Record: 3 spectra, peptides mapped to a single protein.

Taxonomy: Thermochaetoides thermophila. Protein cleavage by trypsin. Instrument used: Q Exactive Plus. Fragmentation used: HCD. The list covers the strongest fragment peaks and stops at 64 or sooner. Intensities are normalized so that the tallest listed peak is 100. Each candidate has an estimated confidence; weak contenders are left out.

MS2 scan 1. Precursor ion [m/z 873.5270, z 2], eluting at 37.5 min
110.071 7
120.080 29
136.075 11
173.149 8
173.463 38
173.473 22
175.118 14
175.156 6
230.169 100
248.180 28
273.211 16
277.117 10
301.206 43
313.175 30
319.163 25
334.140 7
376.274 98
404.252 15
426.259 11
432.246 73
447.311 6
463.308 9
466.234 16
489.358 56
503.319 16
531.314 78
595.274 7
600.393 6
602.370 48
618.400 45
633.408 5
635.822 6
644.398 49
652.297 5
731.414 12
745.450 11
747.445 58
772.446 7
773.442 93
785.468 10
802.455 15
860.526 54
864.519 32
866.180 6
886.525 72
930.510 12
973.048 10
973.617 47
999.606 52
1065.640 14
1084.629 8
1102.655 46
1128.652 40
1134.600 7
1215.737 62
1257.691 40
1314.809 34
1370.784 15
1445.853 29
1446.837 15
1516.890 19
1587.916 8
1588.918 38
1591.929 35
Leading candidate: (+229.16)-AMVLELLEELK(+229.16)
Assignment confidence: near certain
Runners-up: none
Ions assigned:
230.169 → intact tag
376.274 → y1
773.442 → b5
531.314 → b3
432.246 → b2
886.525 → b6
1215.737 → y8
747.445 → y4
489.358 → y2
860.526 → y5
999.606 → b7
644.398 → b4
973.617 → y6
1102.655 → y7
618.400 → y3
301.206 → b1
1257.691 → b9
1128.652 → b8
1314.809 → y9
864.519 → precursor-18^2+
1445.853 → y10
503.319 → a3
273.211 → a1
404.252 → a2
1370.784 → b10
745.450 → a5
600.393 → y3-18

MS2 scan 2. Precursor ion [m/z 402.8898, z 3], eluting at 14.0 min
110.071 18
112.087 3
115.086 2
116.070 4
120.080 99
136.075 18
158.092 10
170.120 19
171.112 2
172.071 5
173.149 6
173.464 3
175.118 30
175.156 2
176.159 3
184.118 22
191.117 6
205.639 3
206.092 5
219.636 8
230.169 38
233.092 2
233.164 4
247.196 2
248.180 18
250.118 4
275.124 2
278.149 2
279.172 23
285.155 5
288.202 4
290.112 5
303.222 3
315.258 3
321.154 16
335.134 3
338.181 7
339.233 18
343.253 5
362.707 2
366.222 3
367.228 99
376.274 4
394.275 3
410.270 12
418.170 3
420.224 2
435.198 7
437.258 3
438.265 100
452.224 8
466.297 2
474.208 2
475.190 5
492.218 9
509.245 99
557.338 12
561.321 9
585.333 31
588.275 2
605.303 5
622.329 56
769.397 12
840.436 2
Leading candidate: (+229.16)-HAFLGNYR
Assignment confidence: near certain
Runners-up: none
Ions assigned:
438.265 → b2
367.228 → b1
120.080 → F immonium
509.245 → y4
622.329 → y5
230.169 → intact tag
585.333 → b3
175.118 → y1
184.118 → b1^2+
136.075 → Y immonium
110.071 → H immonium
339.233 → a1
321.154 → y2-17
410.270 → a2
557.338 → a3
769.397 → y6
158.092 → y1-17
492.218 → y4-17
452.224 → y3
219.636 → b2^2+
435.198 → y3-17
338.181 → y2
605.303 → y5-17
285.155 → int. LGN
172.071 → int. GN
112.087 → R-17 immonium
335.134 → int. GNY
840.436 → y7
171.112 → int. LG

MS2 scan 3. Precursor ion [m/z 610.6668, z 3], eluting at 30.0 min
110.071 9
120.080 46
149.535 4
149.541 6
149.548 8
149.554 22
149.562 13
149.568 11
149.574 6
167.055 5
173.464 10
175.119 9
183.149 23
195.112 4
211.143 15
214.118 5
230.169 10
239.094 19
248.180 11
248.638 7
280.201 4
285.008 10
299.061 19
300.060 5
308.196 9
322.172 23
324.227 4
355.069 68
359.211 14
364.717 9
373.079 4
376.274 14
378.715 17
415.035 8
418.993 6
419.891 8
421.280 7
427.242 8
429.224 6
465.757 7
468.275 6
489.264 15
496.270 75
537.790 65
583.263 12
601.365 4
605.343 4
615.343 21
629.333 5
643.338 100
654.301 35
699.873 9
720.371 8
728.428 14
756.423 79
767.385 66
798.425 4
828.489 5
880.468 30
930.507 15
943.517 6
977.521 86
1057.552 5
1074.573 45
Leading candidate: (+229.16)-EHFLPPILATC(+57.02)FR
Assignment confidence: near certain
Runners-up: none
Ions assigned:
643.338 → b3
977.521 → y8
756.423 → b4
496.270 → b2
767.385 → y6
537.790 → y9^2+
120.080 → F immonium
1074.573 → y9
654.301 → y5
880.468 → y7
322.172 → b3^2+
183.149 → int. LP-28
615.343 → a3
378.715 → b4^2+
489.264 → y8^2+
211.143 → int. LP
728.428 → a4
359.211 → b1
583.263 → y4
230.169 → intact tag
175.119 → y1
308.196 → int. LPP
110.071 → H immonium
427.242 → b5^2+
248.638 → b2^2+
421.280 → int. LPPI
468.275 → a2
1057.552 → y9-17
195.112 → int. PP
324.227 → int. PIL

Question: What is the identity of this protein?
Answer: Importin N-terminal domain-containing protein (CTHT_0048410, G0SB02, Chaetomium thermophilum).

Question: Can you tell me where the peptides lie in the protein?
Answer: HAFLGNYR (460-467), EHFLPPILATCFR (949-961), AMVLELLEELK (1209-1219).

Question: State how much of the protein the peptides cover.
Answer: 32 of its 1283 residues (2%).